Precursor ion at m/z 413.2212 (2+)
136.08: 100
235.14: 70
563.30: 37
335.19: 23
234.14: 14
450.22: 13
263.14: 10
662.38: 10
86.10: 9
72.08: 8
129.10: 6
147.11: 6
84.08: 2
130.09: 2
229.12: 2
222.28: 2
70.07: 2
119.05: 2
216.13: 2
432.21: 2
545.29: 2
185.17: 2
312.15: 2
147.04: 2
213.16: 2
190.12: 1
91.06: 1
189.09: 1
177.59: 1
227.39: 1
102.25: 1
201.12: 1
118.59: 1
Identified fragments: y_1 at 147.11; y_2 at 234.14; y_3 at 335.19; y_4 at 450.22; y_5 at 563.30; y_6 at 662.38; b_2 at 263.14; y_1-H2O at 129.10; y_1-NH3 at 130.09; y_2-H2O at 216.13; y_4-H2O at 432.21; y_5-H2O at 545.29; a_2 at 235.14; internal VI-CO at 185.17; internal TS at 189.09; internal ID-CO at 201.12; internal VI at 213.16; internal ID at 229.12; imm(V) at 72.08; imm(K-NH3) at 84.08; imm(L/I) at 86.10; imm(Y) at 136.08
Best match: YVIDTSK (99%)
Modifications: none; Molecular formula: C37H60N8O13; Theoretical neutral mass: 824.4280 Da; Precursor error: -0.2 ppm; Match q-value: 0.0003; Source protein: alcohol dehydrogenase (BJF96_g4110, A0A2J8CIU0); Residues: 346-352; Organism: Verticillium dahliae; Observed mass: 824.428 Da

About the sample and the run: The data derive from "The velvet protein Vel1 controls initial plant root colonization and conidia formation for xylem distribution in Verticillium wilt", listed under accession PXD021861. In terms of species, the sample is from Verticillium dahliae JR2. Mycelium grown 72 h in potato dextrose medium; lysate GFP-Trap pull-down, glycine elution, chloroform-methanol precipitation, RapiGest, trypsin digestion, StageTip cleanup; nanoLC on PepMap C18 50 cm column, Q Exactive HF, HCD, label-free quantification. Recorded for this sample: strain: JR2; material: mycelium; medium: potato dextrose medium; time: 72 h growth; extract: GFP-Trap affinity pull-down. The digesting enzyme was trypsin. Mass spectrometer: Q Exactive HF. Note that fragments of known charge are reported as if singly charged.